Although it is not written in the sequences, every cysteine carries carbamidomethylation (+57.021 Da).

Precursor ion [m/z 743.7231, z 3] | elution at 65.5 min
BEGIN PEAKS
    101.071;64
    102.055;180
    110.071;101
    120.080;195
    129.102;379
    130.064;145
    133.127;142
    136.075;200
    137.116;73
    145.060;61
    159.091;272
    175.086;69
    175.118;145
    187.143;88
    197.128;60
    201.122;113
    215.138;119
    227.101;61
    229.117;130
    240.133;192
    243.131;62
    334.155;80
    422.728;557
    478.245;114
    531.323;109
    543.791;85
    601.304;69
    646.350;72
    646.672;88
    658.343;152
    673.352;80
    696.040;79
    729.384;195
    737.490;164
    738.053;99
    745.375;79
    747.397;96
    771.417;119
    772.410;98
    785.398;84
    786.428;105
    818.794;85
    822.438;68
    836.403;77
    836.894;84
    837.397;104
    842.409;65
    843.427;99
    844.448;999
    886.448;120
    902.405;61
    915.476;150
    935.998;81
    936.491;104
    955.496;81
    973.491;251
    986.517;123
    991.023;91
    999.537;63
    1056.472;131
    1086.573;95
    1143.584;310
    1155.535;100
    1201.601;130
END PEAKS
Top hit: (carb)-TLTGKEIEIDIEPTDKVER
ID confidence: very high
Could also be: none
Theoretical neutral mass: 2228.1536 Da; Error: -2.8 ppm; Bond coverage: 14 of 18; Source protein: Ubiquitin-like protein NEDD8 (NEDD8, Q15843); Neutral mass: 2228.147 Da; Order taken from the database: T3-K5, K16-E18
Fragment matches:
BEGIN PEAKS
    101.071;64 <unassigned>
    102.055;180 <E immonium>
    110.071;101 <unassigned>
    120.080;195 <unassigned>
    129.102;379 <unassigned>
    130.064;145 <unassigned>
    133.127;142 <unassigned>
    136.075;200 <unassigned>
    137.116;73 <unassigned>
    145.060;61 <b1>
    159.091;272 <unassigned>
    175.086;69 <unassigned>
    175.118;145 <y1>
    187.143;88 <int LT-CO>
    197.128;60 <int LT-H2O>
    201.122;113 <int ID-CO>
    215.138;119 <int LT>
    227.101;61 <int EP>
    229.117;130 <int ID>
    240.133;192 <b2-H2O>
    243.131;62 <int EI>
    334.155;80 <unassigned>
    422.728;557 <y7(2+)>
    478.245;114 <y8-H2O(2+)>
    531.323;109 <y4>
    543.791;85 <y9(2+)>
    601.304;69 <y10(2+)>
    646.350;72 <y5>
    646.672;88 <unassigned>
    658.343;152 <unassigned>
    673.352;80 <b6>
    696.040;79 <unassigned>
    729.384;195 <y6-H2O>
    737.490;164 <unassigned>
    738.053;99 <prec-NH3(3+)>
    745.375;79 <unassigned>
    747.397;96 <y6>
    771.417;119 <unassigned>
    772.410;98 <unassigned>
    785.398;84 <unassigned>
    786.428;105 <b7>
    818.794;85 <unassigned>
    822.438;68 <unassigned>
    836.403;77 <unassigned>
    836.894;84 <unassigned>
    837.397;104 <unassigned>
    842.409;65 <unassigned>
    843.427;99 <y14(2+)>
    844.448;999 <y7>
    886.448;120 <unassigned>
    902.405;61 <unassigned>
    915.476;150 <b8>
    935.998;81 <unassigned>
    936.491;104 <unassigned>
    955.496;81 <unassigned>
    973.491;251 <y8>
    986.517;123 <y17(2+)>
    991.023;91 <unassigned>
    999.537;63 <unassigned>
    1056.472;131 <unassigned>
    1086.573;95 <y9>
    1143.584;310 <b10>
    1155.535;100 <unassigned>
    1201.601;130 <y10>
END PEAKS

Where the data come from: Sample: Homo sapiens. Conditions of this sample: extract: whole proteome; method: triplex SILAC (light/medium/heavy), basic reversed-phase fractionation, Q Exactive; silac mix: light lenalidomide 1 uM, medium lenalidomide 10 uM, heavy DMSO; fraction: 18. Cleaved with trypsin. The data were collected using HCD fragmentation.